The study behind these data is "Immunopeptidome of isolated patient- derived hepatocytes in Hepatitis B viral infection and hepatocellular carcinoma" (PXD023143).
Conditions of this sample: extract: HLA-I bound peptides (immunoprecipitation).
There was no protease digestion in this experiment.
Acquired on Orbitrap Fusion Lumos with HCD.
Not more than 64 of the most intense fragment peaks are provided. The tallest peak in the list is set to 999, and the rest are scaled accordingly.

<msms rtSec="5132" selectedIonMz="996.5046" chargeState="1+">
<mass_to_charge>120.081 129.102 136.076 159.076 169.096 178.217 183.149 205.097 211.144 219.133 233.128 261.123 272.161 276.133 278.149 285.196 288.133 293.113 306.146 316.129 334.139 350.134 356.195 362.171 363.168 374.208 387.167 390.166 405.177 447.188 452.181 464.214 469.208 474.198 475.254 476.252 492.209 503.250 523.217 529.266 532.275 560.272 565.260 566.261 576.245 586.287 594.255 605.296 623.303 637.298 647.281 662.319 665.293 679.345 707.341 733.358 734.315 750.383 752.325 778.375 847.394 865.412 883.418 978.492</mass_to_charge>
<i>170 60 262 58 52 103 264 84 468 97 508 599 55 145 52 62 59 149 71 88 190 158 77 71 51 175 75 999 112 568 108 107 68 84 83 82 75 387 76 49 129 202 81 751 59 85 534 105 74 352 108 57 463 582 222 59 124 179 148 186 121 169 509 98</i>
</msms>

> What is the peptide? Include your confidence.
* IPYEGFASL, probability 99%

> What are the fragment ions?
F immonium at 120.081, Y immonium at 136.076, a2+ at 183.149, b2+ at 211.144, y2+ at 219.133, y3-H2O+ at 272.161, internal GFA at 276.133, internal FAS-H2O at 288.133, internal FAS at 306.146, internal EGF-H2O at 316.129, internal EGF at 334.139, internal YEG at 350.134, internal GFAS at 363.168, b3+ at 374.208, internal PYE at 390.166, internal EGFA at 405.177, internal PYEG at 447.188, a4+ at 475.254, y5-H2O+ at 476.252, b4+ at 503.250, a5+ at 532.275, b5+ at 560.272, internal PYEGF at 594.255, y6-H2O+ at 605.296, y6+ at 623.303, internal PYEGFA at 665.293, a6+ at 679.345, b6+ at 707.341, a7+ at 750.383, b7+ at 778.375, b8-H2O+ at 847.394, b8+ at 865.412, y8+ at 883.418, parent-H2O+ at 978.492